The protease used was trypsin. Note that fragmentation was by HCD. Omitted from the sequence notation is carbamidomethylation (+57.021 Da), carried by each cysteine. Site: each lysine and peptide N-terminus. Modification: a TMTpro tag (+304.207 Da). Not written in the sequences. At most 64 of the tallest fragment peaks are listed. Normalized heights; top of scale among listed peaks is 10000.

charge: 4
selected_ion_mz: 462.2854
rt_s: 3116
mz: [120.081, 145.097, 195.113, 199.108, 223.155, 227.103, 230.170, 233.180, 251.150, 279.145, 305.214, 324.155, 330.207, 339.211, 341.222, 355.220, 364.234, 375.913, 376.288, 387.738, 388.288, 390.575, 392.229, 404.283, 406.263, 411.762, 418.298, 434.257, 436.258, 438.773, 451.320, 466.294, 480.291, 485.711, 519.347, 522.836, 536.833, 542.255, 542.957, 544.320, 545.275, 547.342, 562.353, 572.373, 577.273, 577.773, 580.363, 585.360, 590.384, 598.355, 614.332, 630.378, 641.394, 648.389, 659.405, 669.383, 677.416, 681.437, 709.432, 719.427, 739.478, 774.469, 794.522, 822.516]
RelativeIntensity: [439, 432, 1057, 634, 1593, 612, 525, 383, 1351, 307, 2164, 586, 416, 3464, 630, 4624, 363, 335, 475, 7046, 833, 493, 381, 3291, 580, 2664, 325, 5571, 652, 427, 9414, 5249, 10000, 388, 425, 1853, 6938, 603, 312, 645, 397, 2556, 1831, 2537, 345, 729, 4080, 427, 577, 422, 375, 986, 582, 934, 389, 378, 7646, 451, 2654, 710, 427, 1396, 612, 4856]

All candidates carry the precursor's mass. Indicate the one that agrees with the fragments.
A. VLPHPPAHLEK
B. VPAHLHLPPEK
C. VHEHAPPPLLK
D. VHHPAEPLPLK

Which one? B, VPAHLHLPPEK. Count the b and y ions that match: 3 for A, 16 for B, 2 for C and 2 for D.

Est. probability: 0.99
Fragment matches:
  195.11 int PP
  199.11 int PE-CO
  223.16 int HL-CO
  227.10 int PE
  251.15 int HL
  305.21 cleaved tag
  324.16 int PPE
  330.21 y3-H2O^2+
  339.21 y3^2+
  355.22 b4^2+
  364.23 int LHL
  376.29 a1
  387.74 y4^2+
  390.58 b8^3+
  404.28 b1
  411.76 b5^2+
  451.32 y1
  480.29 b6^2+
  536.83 b7^2+
  562.35 y2-H2O
  572.37 b3
  580.36 y2
  585.36 b8^2+
  659.41 y3-H2O
  669.38 int PAHLHL
  677.42 y3
  681.44 a4
  709.43 b4
  774.47 y4
  794.52 a5
  822.52 b5